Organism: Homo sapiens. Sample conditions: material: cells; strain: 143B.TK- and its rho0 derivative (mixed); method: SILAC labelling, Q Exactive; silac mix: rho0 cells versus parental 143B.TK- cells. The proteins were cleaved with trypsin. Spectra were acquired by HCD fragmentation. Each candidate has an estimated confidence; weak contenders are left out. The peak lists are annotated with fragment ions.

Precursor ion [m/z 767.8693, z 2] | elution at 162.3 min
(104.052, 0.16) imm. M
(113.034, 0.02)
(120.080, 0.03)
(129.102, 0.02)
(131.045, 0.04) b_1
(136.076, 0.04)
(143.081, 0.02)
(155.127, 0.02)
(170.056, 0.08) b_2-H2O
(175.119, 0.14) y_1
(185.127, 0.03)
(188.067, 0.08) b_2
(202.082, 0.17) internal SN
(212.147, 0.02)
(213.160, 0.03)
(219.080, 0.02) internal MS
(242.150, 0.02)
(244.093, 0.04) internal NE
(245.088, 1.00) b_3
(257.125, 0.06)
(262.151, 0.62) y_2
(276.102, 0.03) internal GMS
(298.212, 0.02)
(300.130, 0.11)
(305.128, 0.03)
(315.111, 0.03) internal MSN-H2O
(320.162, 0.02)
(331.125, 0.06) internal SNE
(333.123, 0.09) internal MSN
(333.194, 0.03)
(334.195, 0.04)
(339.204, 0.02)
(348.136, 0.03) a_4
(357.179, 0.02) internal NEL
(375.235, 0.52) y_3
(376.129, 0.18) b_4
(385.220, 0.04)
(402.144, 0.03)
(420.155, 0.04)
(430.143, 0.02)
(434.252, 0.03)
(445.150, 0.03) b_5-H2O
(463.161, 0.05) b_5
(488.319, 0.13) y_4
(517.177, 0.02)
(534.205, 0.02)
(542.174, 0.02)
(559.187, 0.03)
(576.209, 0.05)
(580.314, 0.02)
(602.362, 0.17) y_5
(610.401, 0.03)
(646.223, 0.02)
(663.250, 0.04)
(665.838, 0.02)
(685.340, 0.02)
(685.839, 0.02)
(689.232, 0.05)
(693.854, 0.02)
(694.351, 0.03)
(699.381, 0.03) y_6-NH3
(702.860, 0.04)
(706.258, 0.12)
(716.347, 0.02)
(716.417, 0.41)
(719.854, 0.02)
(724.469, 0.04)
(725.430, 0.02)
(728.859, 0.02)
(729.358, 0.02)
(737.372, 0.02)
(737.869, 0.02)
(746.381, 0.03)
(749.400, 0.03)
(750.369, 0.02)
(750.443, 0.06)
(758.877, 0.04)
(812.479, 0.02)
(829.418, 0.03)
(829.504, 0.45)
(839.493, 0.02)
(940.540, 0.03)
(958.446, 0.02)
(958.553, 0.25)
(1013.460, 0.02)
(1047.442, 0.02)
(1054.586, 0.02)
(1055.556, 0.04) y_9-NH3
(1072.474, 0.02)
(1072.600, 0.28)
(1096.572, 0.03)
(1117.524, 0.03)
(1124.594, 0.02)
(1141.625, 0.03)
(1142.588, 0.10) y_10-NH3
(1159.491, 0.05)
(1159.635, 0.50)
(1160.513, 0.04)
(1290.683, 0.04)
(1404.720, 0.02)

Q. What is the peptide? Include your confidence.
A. (carb)-SGGMSNELNNIISR
Posterior probability: 99%

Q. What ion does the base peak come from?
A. m/z 245.088: b_3, the first 3 residues (SGG), charge 1+.

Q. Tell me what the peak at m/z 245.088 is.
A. m/z 245.088 represents b_3, namely the first 3 residues (SGG), charge 1+.

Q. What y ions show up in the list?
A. y1, y2, y3, y4 and y5.